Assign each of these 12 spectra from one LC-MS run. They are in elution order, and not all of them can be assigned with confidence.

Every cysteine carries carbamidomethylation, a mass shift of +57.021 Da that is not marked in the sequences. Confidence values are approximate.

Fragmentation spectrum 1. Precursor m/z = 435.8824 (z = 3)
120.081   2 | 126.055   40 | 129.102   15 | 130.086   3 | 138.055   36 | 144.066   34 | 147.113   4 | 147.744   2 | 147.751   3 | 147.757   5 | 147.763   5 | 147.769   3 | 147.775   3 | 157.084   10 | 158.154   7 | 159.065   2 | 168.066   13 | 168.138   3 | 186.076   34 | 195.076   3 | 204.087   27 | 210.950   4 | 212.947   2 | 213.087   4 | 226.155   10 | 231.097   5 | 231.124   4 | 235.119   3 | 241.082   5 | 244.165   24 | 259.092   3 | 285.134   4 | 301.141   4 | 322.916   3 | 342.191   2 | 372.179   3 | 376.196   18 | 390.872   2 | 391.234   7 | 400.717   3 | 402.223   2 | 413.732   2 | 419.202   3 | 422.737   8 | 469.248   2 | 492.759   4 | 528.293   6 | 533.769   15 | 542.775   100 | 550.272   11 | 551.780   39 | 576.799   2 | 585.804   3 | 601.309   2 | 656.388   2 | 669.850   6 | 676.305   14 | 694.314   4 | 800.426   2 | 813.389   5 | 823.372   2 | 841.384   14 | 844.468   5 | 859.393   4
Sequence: EESTKHFPK, carrying O-linked sugar of composition HexNAc1 (+203.079 Da) at an undetermined site (90%)
Measured neutral mass: 1304.625 Da
Peak labels: 120.081 = F immonium, 129.102 = y1-18, 130.086 = y1-17, 138.055 = HexNAc fragment oxonium, 144.066 = HexNAc fragment oxonium, 147.113 = y1, 168.066 = HexNAc-2H2O oxonium, 186.076 = HexNAc-H2O oxonium, 204.087 = HexNAc oxonium, 226.155 = y2-18, 231.097 = a2, 241.082 = b2-18, 244.165 = y2, 259.092 = b2, 285.134 = int HF, 391.234 = y3, 413.732 = y7-18^2, 422.737 = y7^2, 528.293 = y4, 551.780 = Y0^2, 656.388 = y5, 694.314 = b6-18, 841.384 = b7-18, 844.468 = y7, 859.393 = b7

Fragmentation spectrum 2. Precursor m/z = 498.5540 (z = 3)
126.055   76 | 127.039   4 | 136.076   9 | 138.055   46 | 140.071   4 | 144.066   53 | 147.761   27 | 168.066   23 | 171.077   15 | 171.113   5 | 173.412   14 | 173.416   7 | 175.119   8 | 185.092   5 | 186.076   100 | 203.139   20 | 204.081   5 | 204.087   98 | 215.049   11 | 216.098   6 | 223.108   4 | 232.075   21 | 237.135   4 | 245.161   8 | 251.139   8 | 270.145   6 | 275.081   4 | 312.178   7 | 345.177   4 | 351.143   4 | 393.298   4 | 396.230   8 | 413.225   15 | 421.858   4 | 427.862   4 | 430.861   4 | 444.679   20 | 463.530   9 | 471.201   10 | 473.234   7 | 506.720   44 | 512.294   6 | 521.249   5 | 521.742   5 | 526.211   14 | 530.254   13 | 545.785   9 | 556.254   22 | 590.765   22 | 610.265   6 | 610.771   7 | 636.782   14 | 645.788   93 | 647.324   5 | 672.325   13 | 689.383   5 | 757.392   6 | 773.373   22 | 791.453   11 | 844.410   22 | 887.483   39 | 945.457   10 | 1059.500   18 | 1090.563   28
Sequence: ACNTATCVTHR with O-linked sugar of composition HexNAc1 (+203.079 Da) (unlocalised) (90%)
Measured neutral mass: 1492.640 Da
Peak labels: 138.055 = HexNAc fragment oxonium, 144.066 = HexNAc fragment oxonium, 168.066 = HexNAc-2H2O oxonium, 175.119 = y1, 186.076 = HexNAc-H2O oxonium, 204.081 = a2, 204.087 = HexNAc oxonium, 216.098 = int NT, 232.075 = b2, 275.081 = int CN, 312.178 = y2, 413.225 = y3, 430.861 = Y0^3, 473.234 = y8^2, 512.294 = y4, 521.249 = y9-18^2, 521.742 = y9-17^2, 530.254 = y9^2, 610.265 = y10^2, 610.771 = y10^2 iso1, 645.788 = Y0^2, 672.325 = y5, 773.373 = y6, 844.410 = y7, 945.457 = y8, 1059.500 = y9

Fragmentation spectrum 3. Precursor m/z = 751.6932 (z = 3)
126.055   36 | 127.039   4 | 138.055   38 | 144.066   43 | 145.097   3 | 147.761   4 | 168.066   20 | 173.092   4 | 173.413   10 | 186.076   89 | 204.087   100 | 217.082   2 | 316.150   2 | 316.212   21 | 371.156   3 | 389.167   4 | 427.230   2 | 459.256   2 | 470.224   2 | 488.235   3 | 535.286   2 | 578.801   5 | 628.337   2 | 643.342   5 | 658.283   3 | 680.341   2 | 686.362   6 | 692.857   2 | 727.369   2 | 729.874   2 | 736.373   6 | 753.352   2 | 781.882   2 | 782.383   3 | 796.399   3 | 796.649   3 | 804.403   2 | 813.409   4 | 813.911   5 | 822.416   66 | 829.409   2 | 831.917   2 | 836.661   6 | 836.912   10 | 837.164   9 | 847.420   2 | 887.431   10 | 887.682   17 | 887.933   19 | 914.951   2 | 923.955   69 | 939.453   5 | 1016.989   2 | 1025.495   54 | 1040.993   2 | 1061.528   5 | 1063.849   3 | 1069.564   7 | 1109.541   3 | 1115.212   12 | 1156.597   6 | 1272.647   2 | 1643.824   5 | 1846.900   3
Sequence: ATSEVSPNSKPSPNTK with O-linked sugar of composition HexNAc3 (+609.238 Da); the site is not settled (90%)
Measured neutral mass: 2252.058 Da
Peak labels: 138.055 = HexNAc fragment oxonium, 144.066 = HexNAc fragment oxonium, 145.097 = a2, 168.066 = HexNAc-2H2O oxonium, 173.092 = b2, 186.076 = HexNAc-H2O oxonium, 204.087 = HexNAc oxonium, 217.082 = int SE, 316.150 = int SEV, 371.156 = b4-18, 389.167 = b4, 427.230 = int PNSK, 459.256 = y4, 470.224 = b5-18, 488.235 = b5, 535.286 = y10^2, 578.801 = y11^2, 628.337 = y12^2, 643.342 = y6, 692.857 = y13^2, 727.369 = y14-18^2, 736.373 = y14^2, 822.416 = Y0^2, 923.955 = Y1^2, 1069.564 = y10, 1156.597 = y11, 1643.824 = Y0, 1846.900 = Y1

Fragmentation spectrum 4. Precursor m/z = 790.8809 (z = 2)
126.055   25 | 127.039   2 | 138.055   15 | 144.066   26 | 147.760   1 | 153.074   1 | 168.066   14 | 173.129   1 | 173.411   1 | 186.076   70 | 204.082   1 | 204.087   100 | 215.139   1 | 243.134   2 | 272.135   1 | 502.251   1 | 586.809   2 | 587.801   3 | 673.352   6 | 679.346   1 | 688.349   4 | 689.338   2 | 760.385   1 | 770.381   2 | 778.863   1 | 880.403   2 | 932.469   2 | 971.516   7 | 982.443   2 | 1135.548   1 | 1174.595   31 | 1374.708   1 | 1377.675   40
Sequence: no reliable match
Measured neutral mass: 1579.747 Da

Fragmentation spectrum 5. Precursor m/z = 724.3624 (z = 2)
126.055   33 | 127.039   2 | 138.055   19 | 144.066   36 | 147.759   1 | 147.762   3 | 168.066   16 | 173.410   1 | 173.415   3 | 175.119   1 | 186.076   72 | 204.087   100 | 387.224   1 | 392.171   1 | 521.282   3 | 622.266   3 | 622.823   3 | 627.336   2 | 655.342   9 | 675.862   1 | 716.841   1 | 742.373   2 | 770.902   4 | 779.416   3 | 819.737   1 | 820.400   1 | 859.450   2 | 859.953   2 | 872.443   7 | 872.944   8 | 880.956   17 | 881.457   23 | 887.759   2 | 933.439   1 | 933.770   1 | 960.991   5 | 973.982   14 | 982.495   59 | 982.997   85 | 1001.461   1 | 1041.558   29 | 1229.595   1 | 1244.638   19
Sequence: no peptide assigned
Measured neutral mass: 1446.710 Da

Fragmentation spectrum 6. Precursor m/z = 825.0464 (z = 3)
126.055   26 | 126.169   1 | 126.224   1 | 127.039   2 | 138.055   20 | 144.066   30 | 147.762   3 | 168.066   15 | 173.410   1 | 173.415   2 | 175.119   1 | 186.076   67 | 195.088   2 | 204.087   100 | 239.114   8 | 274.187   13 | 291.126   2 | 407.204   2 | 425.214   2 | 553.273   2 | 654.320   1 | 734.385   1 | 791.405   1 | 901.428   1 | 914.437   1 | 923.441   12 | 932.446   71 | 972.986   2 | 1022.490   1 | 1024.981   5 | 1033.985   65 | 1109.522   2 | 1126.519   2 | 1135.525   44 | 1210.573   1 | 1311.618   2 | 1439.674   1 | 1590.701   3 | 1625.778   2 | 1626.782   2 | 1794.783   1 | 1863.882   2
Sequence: HTSVQTTSSGSGPFTDVR and O-linked sugar of composition HexNAc3 (+609.238 Da), position not fixed by the fragments (90%)
Measured neutral mass: 2472.117 Da
Peak labels: 138.055 = HexNAc fragment oxonium, 144.066 = HexNAc fragment oxonium, 168.066 = HexNAc-2H2O oxonium, 175.119 = y1, 186.076 = HexNAc-H2O oxonium, 204.087 = HexNAc oxonium, 239.114 = b2, 274.187 = y2, 407.204 = b4-18, 425.214 = b4, 553.273 = b5, 654.320 = b6, 734.385 = y6, 791.405 = y7, 932.446 = Y0^2, 1022.490 = y10, 1033.985 = Y1^2, 1109.522 = y11, 1210.573 = y12, 1311.618 = y13, 1439.674 = y14, 1590.701 = b16, 1625.778 = y16, 1626.782 = y16 iso1, 1863.882 = Y0

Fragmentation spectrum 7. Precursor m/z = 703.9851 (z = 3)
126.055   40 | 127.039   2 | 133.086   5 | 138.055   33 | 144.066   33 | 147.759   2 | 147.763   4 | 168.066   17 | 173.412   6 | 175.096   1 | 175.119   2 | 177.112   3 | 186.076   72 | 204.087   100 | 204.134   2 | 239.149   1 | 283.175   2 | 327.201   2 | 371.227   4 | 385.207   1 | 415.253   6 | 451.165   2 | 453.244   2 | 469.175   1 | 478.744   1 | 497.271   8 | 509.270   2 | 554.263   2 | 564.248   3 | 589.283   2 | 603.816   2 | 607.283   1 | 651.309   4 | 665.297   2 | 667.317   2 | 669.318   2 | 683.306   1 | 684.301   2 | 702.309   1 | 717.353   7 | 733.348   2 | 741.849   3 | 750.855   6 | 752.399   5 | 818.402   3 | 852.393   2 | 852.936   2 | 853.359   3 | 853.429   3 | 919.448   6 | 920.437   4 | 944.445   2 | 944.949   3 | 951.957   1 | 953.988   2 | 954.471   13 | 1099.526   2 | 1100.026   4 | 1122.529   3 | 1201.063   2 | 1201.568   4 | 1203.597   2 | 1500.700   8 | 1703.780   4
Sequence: SFM[Oxidation]SLTTPTQSER + O-linked sugar of composition HexNAc3 (+609.238 Da) (site open) (90%)
Measured neutral mass: 2108.933 Da
Peak labels: 138.055 = HexNAc fragment oxonium, 144.066 = HexNAc fragment oxonium, 168.066 = HexNAc-2H2O oxonium, 175.119 = y1, 186.076 = HexNAc-H2O oxonium, 204.087 = HexNAc oxonium, 451.165 = b4-18, 469.175 = b4, 564.248 = b5-18, 665.297 = b6-18, 683.306 = b6, 717.353 = y6, 750.855 = Y0^2, 818.402 = y7, 852.393 = Y1^2, 919.448 = y8, 1500.700 = Y0, 1703.780 = Y1

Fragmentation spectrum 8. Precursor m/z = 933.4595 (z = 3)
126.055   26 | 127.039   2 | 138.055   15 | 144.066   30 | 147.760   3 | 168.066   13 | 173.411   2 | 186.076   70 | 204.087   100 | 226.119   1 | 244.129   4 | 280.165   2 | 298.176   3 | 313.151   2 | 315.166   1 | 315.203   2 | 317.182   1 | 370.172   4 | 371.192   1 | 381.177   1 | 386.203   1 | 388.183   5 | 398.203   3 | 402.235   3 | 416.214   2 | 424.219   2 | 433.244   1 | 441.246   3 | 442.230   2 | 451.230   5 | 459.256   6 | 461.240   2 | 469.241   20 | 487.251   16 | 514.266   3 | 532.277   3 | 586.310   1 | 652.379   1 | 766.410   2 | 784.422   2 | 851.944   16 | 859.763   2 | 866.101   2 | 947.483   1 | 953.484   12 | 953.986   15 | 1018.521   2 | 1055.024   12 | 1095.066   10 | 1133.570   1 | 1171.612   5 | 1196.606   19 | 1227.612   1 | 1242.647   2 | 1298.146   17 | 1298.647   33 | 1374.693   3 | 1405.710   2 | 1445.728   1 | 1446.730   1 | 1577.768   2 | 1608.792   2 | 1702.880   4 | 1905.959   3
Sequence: AATSGVPSIYAPSTYAHLSPAK with O-linked sugar of composition HexNAc3 (+609.238 Da) (unlocalised) (90%)
Measured neutral mass: 2797.357 Da
Peak labels: 138.055 = HexNAc fragment oxonium, 144.066 = HexNAc fragment oxonium, 168.066 = HexNAc-2H2O oxonium, 186.076 = HexNAc-H2O oxonium, 204.087 = HexNAc oxonium, 226.119 = b3-18, 244.129 = b3, 298.176 = y3-17, 313.151 = b4-18, 315.203 = y3, 370.172 = b5-18, 388.183 = b5, 402.235 = y4, 459.256 = a6, 461.240 = int PSIY, 469.241 = b6-18, 487.251 = b6, 532.277 = int PSIYA, 586.310 = y11^2, 652.379 = y6, 766.410 = b9-18, 784.422 = b9, 851.944 = y16^2, 947.483 = b10, 1018.521 = b11, 1095.066 = Y0^2, 1171.612 = y11, 1196.606 = Y1^2, 1242.647 = y12, 1405.710 = y13, 1702.880 = y16

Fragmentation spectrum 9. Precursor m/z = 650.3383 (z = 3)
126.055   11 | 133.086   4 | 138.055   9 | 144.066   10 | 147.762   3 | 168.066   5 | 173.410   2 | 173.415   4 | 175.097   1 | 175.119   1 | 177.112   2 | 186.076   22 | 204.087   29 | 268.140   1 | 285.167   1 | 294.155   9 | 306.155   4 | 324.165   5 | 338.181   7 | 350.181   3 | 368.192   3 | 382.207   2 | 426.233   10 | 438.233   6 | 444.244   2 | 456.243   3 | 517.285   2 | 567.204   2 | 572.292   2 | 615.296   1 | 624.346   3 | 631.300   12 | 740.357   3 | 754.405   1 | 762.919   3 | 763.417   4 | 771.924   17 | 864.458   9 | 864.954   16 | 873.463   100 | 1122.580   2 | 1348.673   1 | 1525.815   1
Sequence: no reliable match
Measured neutral mass: 1947.993 Da

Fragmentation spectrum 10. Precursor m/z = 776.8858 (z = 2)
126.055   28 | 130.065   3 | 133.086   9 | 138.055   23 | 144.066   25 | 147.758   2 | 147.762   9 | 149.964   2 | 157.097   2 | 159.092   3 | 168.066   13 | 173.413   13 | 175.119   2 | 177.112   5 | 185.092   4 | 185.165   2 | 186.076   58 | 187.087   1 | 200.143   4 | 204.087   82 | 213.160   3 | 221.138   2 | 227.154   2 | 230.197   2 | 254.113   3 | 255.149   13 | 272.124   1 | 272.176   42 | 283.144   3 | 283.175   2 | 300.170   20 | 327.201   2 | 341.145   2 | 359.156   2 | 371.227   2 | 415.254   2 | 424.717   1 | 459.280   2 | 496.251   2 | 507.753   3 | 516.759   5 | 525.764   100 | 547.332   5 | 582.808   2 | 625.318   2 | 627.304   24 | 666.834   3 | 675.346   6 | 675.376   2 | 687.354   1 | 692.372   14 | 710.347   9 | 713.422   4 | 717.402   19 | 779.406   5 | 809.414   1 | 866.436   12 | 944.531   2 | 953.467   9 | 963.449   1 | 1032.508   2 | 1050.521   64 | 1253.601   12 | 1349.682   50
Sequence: WLPSSSPVTGYR plus O-linked sugar of composition HexNAc1 (+203.079 Da), site not determined (90%)
Measured neutral mass: 1551.757 Da
Peak labels: 138.055 = HexNAc fragment oxonium, 144.066 = HexNAc fragment oxonium, 157.097 = int PS-28, 159.092 = W immonium, 168.066 = HexNAc-2H2O oxonium, 175.119 = y1, 185.092 = int PS, 186.076 = HexNAc-H2O oxonium, 204.087 = HexNAc oxonium, 254.113 = int PSS-18, 272.124 = int PSS, 272.176 = a2, 300.170 = b2, 359.156 = int PSSS, 424.717 = y8-18^2, 496.251 = y4, 516.759 = y10-18^2, 525.764 = y10^2, 675.346 = y6-17, 692.372 = y6, 779.406 = y7, 866.436 = y8, 953.467 = y9, 1032.508 = y10-18, 1050.521 = y10, 1349.682 = Y0

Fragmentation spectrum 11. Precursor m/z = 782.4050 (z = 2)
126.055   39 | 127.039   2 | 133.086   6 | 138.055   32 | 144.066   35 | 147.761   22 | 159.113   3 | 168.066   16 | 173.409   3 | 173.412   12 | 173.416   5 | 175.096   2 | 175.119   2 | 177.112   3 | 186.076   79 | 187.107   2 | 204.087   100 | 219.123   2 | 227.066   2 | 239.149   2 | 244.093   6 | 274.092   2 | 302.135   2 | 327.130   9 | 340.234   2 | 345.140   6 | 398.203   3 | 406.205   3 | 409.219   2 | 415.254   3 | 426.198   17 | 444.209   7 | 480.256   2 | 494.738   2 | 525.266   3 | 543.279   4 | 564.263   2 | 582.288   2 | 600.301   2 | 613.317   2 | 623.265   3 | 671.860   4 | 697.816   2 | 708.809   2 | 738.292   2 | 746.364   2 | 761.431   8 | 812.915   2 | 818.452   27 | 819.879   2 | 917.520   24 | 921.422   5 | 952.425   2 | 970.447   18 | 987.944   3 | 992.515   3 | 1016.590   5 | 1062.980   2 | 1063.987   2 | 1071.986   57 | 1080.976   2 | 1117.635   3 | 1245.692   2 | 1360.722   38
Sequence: DQT[Glycan:O-HexNAc1]VVGPALAAYR (90%)
Cleavages seen: 9 of 12; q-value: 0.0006; Measured neutral mass: 1562.795 Da
Peak labels: 138.055 = HexNAc fragment oxonium, 144.066 = HexNAc fragment oxonium, 168.066 = HexNAc-2H2O oxonium, 175.119 = y1, 186.076 = HexNAc-H2O oxonium, 204.087 = HexNAc oxonium, 227.066 = b2-17, 244.093 = b2, 327.130 = b3-18, 345.140 = b3, 409.219 = y3, 426.198 = b4-18, 444.209 = b4, 480.256 = y4, 525.266 = b5-18, 543.279 = b5, 582.288 = b6-18, 600.301 = b6, 761.431 = y7, 818.452 = y8, 917.520 = y9, 1016.590 = y10, 1117.635 = y11, 1245.692 = y12, 1360.722 = Y0

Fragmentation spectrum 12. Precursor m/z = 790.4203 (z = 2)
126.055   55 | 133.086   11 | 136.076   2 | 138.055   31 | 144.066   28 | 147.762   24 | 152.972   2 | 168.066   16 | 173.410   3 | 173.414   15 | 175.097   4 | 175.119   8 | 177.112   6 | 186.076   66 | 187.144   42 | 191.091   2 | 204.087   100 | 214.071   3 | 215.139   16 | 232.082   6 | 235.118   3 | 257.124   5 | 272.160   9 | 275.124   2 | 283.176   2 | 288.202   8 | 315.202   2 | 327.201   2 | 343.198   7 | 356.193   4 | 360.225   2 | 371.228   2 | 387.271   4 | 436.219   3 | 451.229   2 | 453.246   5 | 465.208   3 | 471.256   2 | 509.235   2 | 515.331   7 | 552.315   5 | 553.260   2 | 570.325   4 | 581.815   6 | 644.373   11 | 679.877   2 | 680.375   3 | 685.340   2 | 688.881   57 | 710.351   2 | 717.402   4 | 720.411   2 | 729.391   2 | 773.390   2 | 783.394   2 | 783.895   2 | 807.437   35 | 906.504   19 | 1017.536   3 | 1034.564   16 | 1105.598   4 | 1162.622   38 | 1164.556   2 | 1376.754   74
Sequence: T[Glycan:O-HexNAc1]IGAQVYEQVLR (90%)
Cleavages seen: 10 of 11; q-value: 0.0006; Measured neutral mass: 1578.826 Da
Peak labels: 136.076 = Y immonium, 138.055 = HexNAc fragment oxonium, 144.066 = HexNAc fragment oxonium, 168.066 = HexNAc-2H2O oxonium, 175.119 = y1, 186.076 = HexNAc-H2O oxonium, 187.144 = a2, 204.087 = HexNAc oxonium, 215.139 = b2, 257.124 = int GAQ, 272.160 = b3, 288.202 = y2, 315.202 = a4, 343.198 = b4, 356.193 = int GAQV, 387.271 = y3, 453.246 = b5-18, 471.256 = b5, 515.331 = y4, 552.315 = b6-18, 570.325 = b6, 581.815 = y10^2, 644.373 = y5, 688.881 = Y0^2, 807.437 = y6, 906.504 = y7, 1017.536 = y8-17, 1034.564 = y8, 1105.598 = y9, 1162.622 = y10, 1376.754 = Y0

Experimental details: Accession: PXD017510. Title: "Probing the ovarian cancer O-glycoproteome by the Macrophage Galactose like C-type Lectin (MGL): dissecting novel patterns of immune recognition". Sample species: Homo sapiens. The study probes the ovarian cancer O-glycoproteome for Tn-carrying glycopeptides that bind the dendritic cell lectin MGL, using lectin weak affinity chromatography with MGL or VVA on glycoengineered ovarian cancer cells (COSMC knockout SimpleCells) and tumor tissues. These runs are VVA-enriched glycopeptides from total cell lysate or secretome of two ovarian cancer cell lines. Sample conditions: strain: OVCAR-3; material: secretome (conditioned culture medium); genotype: COSMC knockout (SimpleCell); medium: RPMI 1640 with 10% fetal calf serum; health: ovarian cancer; extract: VVA lectin weak affinity chromatography Tn-glycopeptide enrichment. Digest: trypsin. Precursors were fragmented using HCD; instrument: Orbitrap Fusion.